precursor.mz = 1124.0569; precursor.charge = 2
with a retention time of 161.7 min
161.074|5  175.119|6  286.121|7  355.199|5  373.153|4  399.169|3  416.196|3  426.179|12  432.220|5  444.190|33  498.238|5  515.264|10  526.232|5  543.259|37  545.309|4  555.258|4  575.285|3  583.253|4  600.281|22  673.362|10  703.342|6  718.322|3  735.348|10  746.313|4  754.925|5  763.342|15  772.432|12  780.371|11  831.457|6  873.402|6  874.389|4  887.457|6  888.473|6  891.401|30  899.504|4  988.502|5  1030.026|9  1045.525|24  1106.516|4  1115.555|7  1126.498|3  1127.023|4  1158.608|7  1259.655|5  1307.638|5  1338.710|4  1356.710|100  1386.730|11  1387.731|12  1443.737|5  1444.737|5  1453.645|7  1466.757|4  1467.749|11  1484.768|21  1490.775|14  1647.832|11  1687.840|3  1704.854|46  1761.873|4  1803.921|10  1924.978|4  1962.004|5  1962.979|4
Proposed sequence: M(cam)PSAVGYQPTLGTDVGALQER
Match confidence: 0.55
Lower-ranked matches: (cam)-MPSAVGYQPTLGTDVGALQER - 0.35
Peaks accounted for (first sequence):
161.074: a1
175.119: y1
286.121: b2
355.199: int(PSAV)
373.153: b3
416.196: a4
426.179: b4-18
432.220: y3
444.190: b4
515.264: a5
543.259: b5
545.309: y4
575.285: int(PSAVGY)
600.281: b6
673.362: y6
735.348: a7
763.342: b7
772.432: y7
887.457: y8
891.401: b8
988.502: y9
1030.026: y20(2+)
1045.525: y10
1158.608: y11
1259.655: y12
1338.710: y13-18
1356.710: y13
1466.757: y14-18
1467.749: y14-17
1484.768: y14
1647.832: y15
1687.840: y16-17
1704.854: y16
1803.921: y17
1962.004: y19

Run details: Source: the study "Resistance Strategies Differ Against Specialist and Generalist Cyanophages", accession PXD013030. Sample details: organism: Synechococcus; treatment: uninfected. Enzyme used for proteolysis: trypsin. How were the spectra acquired? On Q Exactive, using HCD.